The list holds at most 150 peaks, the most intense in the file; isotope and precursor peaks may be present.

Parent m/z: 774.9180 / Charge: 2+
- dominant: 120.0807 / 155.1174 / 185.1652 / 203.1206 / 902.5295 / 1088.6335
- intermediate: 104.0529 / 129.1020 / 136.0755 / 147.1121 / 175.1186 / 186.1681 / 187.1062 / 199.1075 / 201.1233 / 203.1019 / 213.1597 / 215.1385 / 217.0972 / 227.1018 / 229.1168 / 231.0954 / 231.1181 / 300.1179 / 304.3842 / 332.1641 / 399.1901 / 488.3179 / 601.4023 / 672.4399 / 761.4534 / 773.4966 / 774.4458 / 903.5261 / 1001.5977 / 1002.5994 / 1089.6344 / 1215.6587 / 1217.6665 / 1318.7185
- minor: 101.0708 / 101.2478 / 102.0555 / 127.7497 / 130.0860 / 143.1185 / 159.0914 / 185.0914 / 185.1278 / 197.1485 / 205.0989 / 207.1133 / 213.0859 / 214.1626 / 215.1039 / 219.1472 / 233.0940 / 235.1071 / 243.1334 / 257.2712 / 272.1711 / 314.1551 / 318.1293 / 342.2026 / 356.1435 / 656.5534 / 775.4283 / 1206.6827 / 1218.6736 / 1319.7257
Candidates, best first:
1) VMTESVETALSLLR: 99%
Modified residues: none
Calculated monoisotopic mass: 1547.8229 Da
Intensity explained: 54%
Protein: Lon protease homolog (PCOR1329_LOCUS36523, A0ABN9T8E7)
Protein positions: 725-738
Neutral mass: 1547.821 Da
Order not shown by the fragments: V1-M2, E7-T8, S11-L13
Ion assignments: 175.1186 = y1 +R, 488.3179 = y4 +SLL, 601.4023 = y5 +L, 672.4399 = y6 +A, 902.5295 = y8 +ET, 1001.5977 = y9 +V, 1088.6335 = y10 +S, 1217.6665 = y11 +E, 1318.7185 = y12 +T, 231.1181 = b2 +VM, 332.1641 = b3 +T, 314.1551 = b3-H2O, 203.1206 = a2, 185.1278 = int(AL), 187.1062 = int(SV), 201.1233 = int(LS), 203.1019 = int(TE-CO), 205.0989 = int(MT-CO), 213.0859 = int(TE-H2O), 229.1168 = int(VE), 231.0954 = int(TE), 233.0940 = int(MT), 300.1179 = int(TES-H2O), 318.1293 = int(TES), 102.0555 = imm. E, 104.0529 = imm. M, 903.5261 = y8 isotope, 1002.5994 = y9 isotope, 1089.6344 = y10 isotope, 1218.6736 = y11 isotope, 1319.7257 = y12 isotope

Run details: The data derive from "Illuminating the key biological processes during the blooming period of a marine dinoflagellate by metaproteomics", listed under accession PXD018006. The sample was sourced from Prorocentrum donghaiense. Recorded for this sample: material: cells (field phytoplankton); setting: coastal sea, dinoflagellate bloom area; extract: tryptic peptides, high-pH reversed-phase fraction. Cleavage enzyme: trypsin. Spectra were recorded on Q Exactive HF using HCD fragmentation.